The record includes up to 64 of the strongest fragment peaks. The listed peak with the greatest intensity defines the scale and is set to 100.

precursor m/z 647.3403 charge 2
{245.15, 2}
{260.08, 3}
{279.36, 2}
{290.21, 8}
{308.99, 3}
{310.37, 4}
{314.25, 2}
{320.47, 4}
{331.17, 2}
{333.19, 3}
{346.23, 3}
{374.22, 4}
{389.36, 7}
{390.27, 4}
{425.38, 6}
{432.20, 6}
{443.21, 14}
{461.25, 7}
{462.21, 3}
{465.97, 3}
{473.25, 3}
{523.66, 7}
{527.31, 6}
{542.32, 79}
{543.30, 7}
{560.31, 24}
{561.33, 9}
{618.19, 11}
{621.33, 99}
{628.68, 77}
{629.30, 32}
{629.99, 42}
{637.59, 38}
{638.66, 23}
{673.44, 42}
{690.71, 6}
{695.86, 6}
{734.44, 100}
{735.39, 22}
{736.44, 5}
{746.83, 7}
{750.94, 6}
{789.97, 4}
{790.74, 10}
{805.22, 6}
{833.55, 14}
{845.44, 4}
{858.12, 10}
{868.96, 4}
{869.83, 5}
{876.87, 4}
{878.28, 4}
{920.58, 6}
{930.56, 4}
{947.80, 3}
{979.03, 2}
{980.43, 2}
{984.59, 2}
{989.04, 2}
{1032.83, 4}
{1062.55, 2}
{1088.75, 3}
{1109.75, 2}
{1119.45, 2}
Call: (pyro)-QVYSVLPVYDK - 99%
PTMs: cyclisation to pyroglutamate on the N-terminus | Elemental formula: C62H92N12O18 | Bonds covered: 5 of 10 | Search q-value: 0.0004 | Order not shown by the fragments: Q1-Y3, P7-V8, Y9-K11
Peak assignments:
y2-NH3 245.15
a3 346.23
b3 374.22
y3 425.38
b4-H2O 443.21
b4 461.25
b4 isotope 462.21
y9++ or b5-H2O 542.32
b5 560.31
b5 isotope 561.33
y5 621.33
b6 673.44
y6 734.44
y6 isotope 735.39
y7 833.55
y8 920.58

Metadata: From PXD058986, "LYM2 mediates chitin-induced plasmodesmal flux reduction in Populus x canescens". Sample organism: Populus tremula x Populus alba. Recorded for this sample: strain: INRA 717-1B4; material: leaf; extract: chitin bead affinity pull-down, SDS-PAGE gel slice in-gel tryptic digest. The protein sample was treated with trypsin for digestion. Instrument = LTQ Orbitrap Velos. The fragment scans are low resolution (about ±0.5 m/z).